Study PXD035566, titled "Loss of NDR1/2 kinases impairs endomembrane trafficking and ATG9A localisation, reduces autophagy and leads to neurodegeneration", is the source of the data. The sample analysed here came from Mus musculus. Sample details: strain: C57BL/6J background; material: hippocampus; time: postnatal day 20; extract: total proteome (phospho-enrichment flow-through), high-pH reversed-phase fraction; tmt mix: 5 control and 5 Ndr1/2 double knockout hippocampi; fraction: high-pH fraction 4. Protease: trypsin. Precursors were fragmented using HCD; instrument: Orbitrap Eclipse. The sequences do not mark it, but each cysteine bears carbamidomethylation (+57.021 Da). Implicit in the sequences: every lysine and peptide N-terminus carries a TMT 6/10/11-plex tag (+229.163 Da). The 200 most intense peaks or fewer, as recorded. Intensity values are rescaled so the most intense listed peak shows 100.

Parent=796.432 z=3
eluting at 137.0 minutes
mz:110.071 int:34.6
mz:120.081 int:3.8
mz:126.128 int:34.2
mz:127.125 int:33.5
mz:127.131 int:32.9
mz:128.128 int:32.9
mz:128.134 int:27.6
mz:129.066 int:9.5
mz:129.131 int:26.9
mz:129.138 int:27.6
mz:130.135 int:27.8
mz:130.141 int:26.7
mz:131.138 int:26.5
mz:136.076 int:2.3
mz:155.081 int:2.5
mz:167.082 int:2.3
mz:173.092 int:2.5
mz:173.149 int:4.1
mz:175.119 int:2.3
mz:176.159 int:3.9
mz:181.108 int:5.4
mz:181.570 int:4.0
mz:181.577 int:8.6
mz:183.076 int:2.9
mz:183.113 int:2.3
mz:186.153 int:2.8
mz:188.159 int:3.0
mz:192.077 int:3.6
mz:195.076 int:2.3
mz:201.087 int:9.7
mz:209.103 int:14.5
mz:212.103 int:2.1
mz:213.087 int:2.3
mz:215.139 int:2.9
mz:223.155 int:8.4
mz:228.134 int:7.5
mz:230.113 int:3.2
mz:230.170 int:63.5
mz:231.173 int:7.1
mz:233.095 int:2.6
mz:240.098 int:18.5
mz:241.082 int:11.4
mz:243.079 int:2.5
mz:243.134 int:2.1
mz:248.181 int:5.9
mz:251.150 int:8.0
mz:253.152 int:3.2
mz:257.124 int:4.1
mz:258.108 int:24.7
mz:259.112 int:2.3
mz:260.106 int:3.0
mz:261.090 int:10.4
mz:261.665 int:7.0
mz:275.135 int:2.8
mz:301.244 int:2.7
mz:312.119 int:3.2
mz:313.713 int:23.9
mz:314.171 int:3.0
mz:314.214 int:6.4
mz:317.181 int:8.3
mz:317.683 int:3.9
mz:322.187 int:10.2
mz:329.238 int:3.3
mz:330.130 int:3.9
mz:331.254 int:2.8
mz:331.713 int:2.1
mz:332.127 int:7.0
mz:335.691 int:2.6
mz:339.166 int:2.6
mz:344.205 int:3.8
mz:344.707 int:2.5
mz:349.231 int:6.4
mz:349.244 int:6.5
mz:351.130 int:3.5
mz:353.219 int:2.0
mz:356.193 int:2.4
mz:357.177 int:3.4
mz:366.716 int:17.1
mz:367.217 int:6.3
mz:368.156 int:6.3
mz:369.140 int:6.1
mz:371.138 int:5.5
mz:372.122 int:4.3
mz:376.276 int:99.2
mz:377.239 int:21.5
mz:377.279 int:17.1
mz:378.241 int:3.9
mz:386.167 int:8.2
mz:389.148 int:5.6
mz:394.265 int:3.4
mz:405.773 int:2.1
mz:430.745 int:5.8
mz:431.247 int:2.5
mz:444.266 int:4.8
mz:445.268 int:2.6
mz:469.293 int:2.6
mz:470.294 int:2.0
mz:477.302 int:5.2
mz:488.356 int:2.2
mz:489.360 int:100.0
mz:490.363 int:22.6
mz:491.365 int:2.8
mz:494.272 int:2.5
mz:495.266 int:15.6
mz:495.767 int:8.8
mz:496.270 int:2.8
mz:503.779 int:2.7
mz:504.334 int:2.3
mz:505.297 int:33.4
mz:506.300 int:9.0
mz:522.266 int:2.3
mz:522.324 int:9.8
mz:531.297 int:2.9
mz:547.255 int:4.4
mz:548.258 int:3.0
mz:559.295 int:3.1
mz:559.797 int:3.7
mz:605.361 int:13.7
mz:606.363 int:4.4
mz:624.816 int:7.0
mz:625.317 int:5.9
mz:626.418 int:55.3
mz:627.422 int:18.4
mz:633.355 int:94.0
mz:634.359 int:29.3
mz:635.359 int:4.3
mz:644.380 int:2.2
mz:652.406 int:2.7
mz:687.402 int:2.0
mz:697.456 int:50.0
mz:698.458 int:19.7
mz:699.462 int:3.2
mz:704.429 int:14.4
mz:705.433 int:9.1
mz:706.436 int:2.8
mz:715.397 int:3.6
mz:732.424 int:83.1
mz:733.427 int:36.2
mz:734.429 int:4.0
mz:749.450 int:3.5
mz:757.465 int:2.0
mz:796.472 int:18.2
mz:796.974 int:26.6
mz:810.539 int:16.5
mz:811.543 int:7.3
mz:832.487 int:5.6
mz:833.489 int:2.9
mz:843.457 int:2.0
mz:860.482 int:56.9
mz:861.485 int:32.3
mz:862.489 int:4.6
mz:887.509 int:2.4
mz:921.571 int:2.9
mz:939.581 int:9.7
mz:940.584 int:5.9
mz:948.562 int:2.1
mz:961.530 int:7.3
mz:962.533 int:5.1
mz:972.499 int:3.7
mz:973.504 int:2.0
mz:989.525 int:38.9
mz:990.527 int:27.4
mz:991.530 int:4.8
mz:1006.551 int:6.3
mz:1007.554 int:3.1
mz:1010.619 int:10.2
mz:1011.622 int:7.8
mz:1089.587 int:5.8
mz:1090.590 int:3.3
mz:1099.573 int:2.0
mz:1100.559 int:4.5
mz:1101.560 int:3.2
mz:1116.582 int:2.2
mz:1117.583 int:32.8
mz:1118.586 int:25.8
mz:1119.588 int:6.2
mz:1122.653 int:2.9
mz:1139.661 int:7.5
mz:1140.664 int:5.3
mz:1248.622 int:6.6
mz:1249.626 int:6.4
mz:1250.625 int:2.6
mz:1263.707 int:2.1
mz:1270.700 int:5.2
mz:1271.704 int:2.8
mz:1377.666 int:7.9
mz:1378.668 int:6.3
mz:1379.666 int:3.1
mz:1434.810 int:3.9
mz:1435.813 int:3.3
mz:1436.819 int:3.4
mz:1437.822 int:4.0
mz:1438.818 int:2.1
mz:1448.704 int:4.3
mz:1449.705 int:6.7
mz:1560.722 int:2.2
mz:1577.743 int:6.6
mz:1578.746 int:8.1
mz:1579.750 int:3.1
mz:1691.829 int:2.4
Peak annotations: 376.276 is y1, 489.360 is y2, 626.418 is y3, 313.713 is y3++, 697.456 is y4, 349.231 is y4++, 810.539 is y5, 405.773 is y5++, 939.581 is y6, 1010.619 is y7, 1139.661 is y8, 1270.700 is y9, 377.239 is b1, 505.297 is b2, 633.355 is b3, 732.424 is b4, 860.482 is b5, 989.525 is b6, 1117.583 is b7, 1248.622 is b8, 1377.666 is b9, 1448.704 is b10, 1577.743 is b11, 921.571 is y6-H2O, 715.397 is b4-NH3, 843.457 is b5-NH3, 972.499 is b6-NH3, 1099.573 is b7-H2O, 1100.559 is b7-NH3, 1560.722 is b11-NH3, 349.244 is a1, 477.302 is a2, 605.361 is a3, 704.429 is a4, 832.487 is a5, 961.530 is a6, 1089.587 is a7, 173.092 is internal EA-CO, 181.108 is internal AH-CO, 183.076 is internal EA-H2O, 201.087 is internal EA, 209.103 is internal AH, 215.139 is internal EI-CO, 223.155 is internal HL-CO, 228.134 is internal QV, 230.113 is internal QE-CO, 233.095 is internal ME-CO, 240.098 is internal QE-H2O, 243.079 is internal ME-H2O, 243.134 is internal EI, 251.150 is internal HL, 257.124 is internal QQ, 258.108 is internal QE, 260.106 is internal QM, 261.090 is internal ME, 312.119 is internal EAE-H2O, 314.171 is internal AEI, 322.187 is internal IAH, 330.130 is internal EAE, 332.127 is internal MEA, 339.166 is internal VQE-H2O, 356.193 is internal QQV, 357.177 is internal VQE, 368.156 is internal QEQ-H2O, 371.138 is internal EQM-H2O, 386.167 is internal QEQ, 389.148 is internal EQM, 110.071 is Imm-H, 120.081 is Imm-F, 230.170 is tag ion, 126.128 is tag reporter, 127.125 is tag reporter, 127.131 is tag reporter, 128.128 is tag reporter, 128.134 is tag reporter, 129.131 is tag reporter, 129.138 is tag reporter, 130.135 is tag reporter, 130.141 is tag reporter, 131.138 is tag reporter, 231.173 is tag ion isotope, 259.112 is internal QE isotope, 314.214 is y3++ isotope, 377.279 is y1 isotope, 378.241 is b1 isotope, 490.363 is y2 isotope, 491.365 is y2 2nd isotope, 506.300 is b2 isotope, 606.363 is a3 isotope, 627.422 is y3 isotope, 634.359 is b3 isotope, 635.359 is b3 2nd isotope, 698.458 is y4 isotope, 699.462 is y4 2nd isotope, 733.427 is b4 isotope, 734.429 is b4 2nd isotope, 811.543 is y5 isotope, 833.489 is a5 isotope, 861.485 is b5 isotope, 862.489 is b5 2nd isotope, 940.584 is y6 isotope, 962.533 is a6 isotope, 973.504 is b6-NH3 isotope, 990.527 is b6 isotope, 991.530 is b6 2nd isotope, 1011.622 is y7 isotope, 1090.590 is a7 isotope, 1101.560 is b7-NH3 isotope, 1118.586 is b7 isotope, 1119.588 is b7 2nd isotope, 1140.664 is y8 isotope, 1249.626 is b8 isotope, 1250.625 is b8 2nd isotope, 1271.704 is y9 isotope, 1378.668 is b9 isotope, 1379.666 is b9 2nd isotope, 1449.705 is b10 isotope, 1578.746 is b11 isotope, 1579.750 is b11 2nd isotope
Candidates, best first:
  FQQVQEQMEAEIAHLK [99%]
Backbone bonds with an ion: 15 of 15
Organism: Mus musculus
Neutral mass: 2386.274 Da
Looks chimeric with: VDSLLESLEK (2+), giving 444.266 is b2, 531.297 is b3, 644.380 is b4, 705.433 is y4, 757.465 is b5